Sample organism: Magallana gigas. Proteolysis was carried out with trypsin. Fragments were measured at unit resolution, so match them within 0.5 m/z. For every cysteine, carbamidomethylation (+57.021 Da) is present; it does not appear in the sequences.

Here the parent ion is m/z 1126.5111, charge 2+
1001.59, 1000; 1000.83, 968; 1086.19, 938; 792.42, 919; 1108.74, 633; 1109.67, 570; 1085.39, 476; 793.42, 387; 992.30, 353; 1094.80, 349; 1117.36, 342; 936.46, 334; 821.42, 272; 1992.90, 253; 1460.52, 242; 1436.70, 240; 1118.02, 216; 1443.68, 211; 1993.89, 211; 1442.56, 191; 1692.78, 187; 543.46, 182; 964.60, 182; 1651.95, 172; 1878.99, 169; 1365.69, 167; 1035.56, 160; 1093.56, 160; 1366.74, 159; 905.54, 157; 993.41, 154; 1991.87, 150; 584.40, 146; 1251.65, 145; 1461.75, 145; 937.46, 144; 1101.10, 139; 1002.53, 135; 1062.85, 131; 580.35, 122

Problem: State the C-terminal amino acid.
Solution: Lysine [K].

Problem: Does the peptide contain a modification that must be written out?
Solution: Yes, the peptide carries oxidation on M5.

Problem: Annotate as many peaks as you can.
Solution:
y_4+	543.46
y_6+	821.42
y_7+	936.46
y_8+	1035.56
y_10+	1251.65
y_11+	1365.69
y_14+	1651.95
y_16++	964.60
y_18++	1062.85
b_9+	1001.59
b_5-NH3+	584.40
b_15-NH3+	1692.78
b_16-NH3+	1878.99
b_17-NH3+	1991.87
p-H2O++	1117.36
y_7+ M+1	937.46
b_9+ M+1	1002.53
y_11+ M+1	1366.74

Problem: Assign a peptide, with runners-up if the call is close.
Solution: QPVEM[Oxidation]GTQNTDVDYDWIPK (99%)

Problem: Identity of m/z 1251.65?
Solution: m/z 1251.65 corresponds to y_10+, i.e. the last 10 residues (TDVDYDWIPK), charge 1+.

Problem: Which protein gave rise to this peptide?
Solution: Translocon-associated protein subunit alpha (A0A8W8JT40), residues 250 to 268 (shared; other genes: 4).

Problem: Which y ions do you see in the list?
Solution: y4, y6, y7, y8, y10, y11, y14, y16 and y18.

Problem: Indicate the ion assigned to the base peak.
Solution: m/z 1001.59 = b_9+; the first 9 residues (QPVEMGTQN), charge 1+.